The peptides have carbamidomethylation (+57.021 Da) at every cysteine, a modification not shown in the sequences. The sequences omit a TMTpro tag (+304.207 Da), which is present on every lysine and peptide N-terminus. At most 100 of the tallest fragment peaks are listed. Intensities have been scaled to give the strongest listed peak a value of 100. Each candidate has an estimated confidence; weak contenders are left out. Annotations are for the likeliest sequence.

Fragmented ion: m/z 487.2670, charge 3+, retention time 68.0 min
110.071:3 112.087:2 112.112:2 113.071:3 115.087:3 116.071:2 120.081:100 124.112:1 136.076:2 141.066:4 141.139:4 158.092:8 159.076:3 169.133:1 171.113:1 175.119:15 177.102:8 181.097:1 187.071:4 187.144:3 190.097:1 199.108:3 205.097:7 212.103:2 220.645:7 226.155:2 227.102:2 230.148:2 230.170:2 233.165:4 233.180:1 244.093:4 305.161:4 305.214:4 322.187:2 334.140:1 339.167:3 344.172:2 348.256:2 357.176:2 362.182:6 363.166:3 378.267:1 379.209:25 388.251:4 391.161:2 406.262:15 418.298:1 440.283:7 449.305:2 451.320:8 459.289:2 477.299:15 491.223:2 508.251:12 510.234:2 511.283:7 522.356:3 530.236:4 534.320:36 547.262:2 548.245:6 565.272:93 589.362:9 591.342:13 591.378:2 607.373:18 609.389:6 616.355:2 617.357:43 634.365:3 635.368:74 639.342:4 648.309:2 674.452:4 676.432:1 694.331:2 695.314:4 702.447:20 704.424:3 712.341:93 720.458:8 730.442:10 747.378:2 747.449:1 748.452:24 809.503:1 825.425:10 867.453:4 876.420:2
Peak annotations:
mz,ion
175.119,y1
322.187,y2
379.209,y3
508.251,y4
565.272,y5
712.341,y6
825.425,y7
406.262,b1
477.299,b2
534.320,b3
635.368,b4
748.452,b5
158.092,y1-NH3
305.161,y2-NH3
362.182,y3-NH3
491.223,y4-NH3
547.262,y5-H2O
548.245,y5-NH3
694.331,y6-H2O
695.314,y6-NH3
459.289,b2-H2O
617.357,b4-H2O
730.442,b5-H2O
378.267,a1
449.305,a2
607.373,a4
720.458,a5
141.066,int GT-H2O
159.076,int GT
177.102,int FG-CO
187.071,int GE
205.097,int FG
244.093,int GEG
334.140,int FGE
391.161,int FGEG
112.087,imm R-NH3
120.081,imm F
305.214,tag ion
Match: TAGTLFGEGFR (very strong)
PTMs: only the fixed ones; Elemental formula: C60[13C]7H103N15[15N]2O19; Monoisotopic mass: 1458.7792 Da; Precursor mass error: +0.0 ppm; Matched intensity: 79%; Backbone bonds with an ion: 10 of 10; Taxon: Rattus norvegicus

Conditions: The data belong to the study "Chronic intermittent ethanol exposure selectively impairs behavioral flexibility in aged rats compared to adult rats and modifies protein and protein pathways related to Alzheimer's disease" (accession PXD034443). The sample was sourced from Rattus norvegicus. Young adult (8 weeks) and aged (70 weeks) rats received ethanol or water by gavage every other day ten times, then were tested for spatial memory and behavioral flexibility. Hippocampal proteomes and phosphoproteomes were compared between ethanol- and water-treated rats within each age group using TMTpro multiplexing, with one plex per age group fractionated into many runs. Recorded for this sample: material: hippocampus; time: aged (70 weeks old at start); tmt mix: ethanol gavage and water gavage rats; fraction: 8. Cleaved with trypsin. What were the spectra measured on? Q Exactive HF.